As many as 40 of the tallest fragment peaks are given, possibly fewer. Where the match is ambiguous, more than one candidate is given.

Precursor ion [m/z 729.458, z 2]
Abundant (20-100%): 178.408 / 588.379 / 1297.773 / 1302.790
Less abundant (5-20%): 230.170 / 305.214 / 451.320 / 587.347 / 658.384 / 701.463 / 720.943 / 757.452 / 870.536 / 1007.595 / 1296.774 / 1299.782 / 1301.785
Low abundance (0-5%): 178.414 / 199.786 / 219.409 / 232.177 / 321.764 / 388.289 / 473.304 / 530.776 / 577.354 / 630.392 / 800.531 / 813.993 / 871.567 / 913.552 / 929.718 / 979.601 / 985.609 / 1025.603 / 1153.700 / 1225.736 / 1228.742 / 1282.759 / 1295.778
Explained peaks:
451.320	y1
588.379	y2
701.463	y3
800.531	y4
871.567	y5
985.609	y6
473.304	b2
587.347	b3
658.384	b4
757.452	b5
870.536	b6
1007.595	b7
630.392	a4
979.601	a7
720.943	p-NH3++
305.214	whole tag
Putative peptide: [TMTpro]-PANAVLHK[TMTpro] (confident, 99%)
PTMs: a TMTpro tag on the N-terminus and a TMTpro tag on K8; Chemical formula: C54[13C]14H114N14[15N]4O16; Calculated monoisotopic mass: 1456.9011 Da; Backbone bonds with an ion: 6 of 7

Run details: Taxonomy: Homo sapiens. Sample conditions: strain: HCT116; material: cell lysate; extract: soluble fraction after 48-58 °C heat gradient; multiplexed treatments: water control, O-acetyl-ADP-ribose, ADP-ribose, nicotinamide, NAD, AMP (1 mM each). The peptides result from digestion with trypsin. For these measurements the instrument was Orbitrap Fusion Lumos and fragmentation was done by HCD.